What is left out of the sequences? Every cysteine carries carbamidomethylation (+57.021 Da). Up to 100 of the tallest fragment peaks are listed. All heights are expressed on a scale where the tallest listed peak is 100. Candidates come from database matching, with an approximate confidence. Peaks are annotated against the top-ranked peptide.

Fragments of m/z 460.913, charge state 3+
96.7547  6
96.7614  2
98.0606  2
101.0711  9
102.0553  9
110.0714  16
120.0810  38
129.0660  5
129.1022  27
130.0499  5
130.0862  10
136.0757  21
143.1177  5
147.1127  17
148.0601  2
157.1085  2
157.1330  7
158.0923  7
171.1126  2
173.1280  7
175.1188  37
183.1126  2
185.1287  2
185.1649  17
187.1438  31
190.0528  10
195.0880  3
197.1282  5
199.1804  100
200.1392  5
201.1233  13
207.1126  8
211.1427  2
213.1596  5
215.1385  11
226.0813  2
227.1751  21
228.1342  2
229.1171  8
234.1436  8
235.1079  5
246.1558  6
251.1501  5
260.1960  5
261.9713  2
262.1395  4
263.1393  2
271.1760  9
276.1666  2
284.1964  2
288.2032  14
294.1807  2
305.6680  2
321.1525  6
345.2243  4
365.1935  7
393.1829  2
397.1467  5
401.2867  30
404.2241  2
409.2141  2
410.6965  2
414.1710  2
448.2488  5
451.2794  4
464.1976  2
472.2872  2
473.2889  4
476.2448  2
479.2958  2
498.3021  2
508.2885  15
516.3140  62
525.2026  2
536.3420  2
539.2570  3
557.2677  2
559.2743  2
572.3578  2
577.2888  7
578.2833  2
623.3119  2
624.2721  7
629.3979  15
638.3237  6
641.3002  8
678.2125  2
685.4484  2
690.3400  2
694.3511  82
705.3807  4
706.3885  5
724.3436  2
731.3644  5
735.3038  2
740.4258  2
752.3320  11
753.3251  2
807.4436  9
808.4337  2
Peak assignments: 101.0711 (imm Q), 110.0714 (imm H), 157.1085 (y1-H2O), 158.0923 (y1-NH3), 175.1188 (y1), 200.1392 (a2), 228.1342 (b2), 271.1760 (y2-NH3), 288.2032 (y2), 365.1935 (b3), 397.1467 (HGSD internal), 401.2867 (y3), 498.3021 (y4-H2O), 516.3140 (y4), 624.2721 (b6), 629.3979 (y5), 735.3038 (b7-NH3), 740.4258 (y6-NH3), 752.3320 (b7)
Sequence: NLHGSDQLDLLR (prob. 99%)
PTMs: none | Chemical formula: C58H97N19O20 | Monoisotopic mass: 1379.7157 Da | Explained intensity: 27% | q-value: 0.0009 | Protein match: MAM domain-containing protein (TRIADDRAFT_59475, B3S5U1)

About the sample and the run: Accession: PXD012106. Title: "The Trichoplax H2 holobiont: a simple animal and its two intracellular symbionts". Species: Trichoplax sp. H2. Sample conditions: material: whole animals. The digest was prepared with trypsin. Which instrument and fragmentation? Q Exactive and HCD.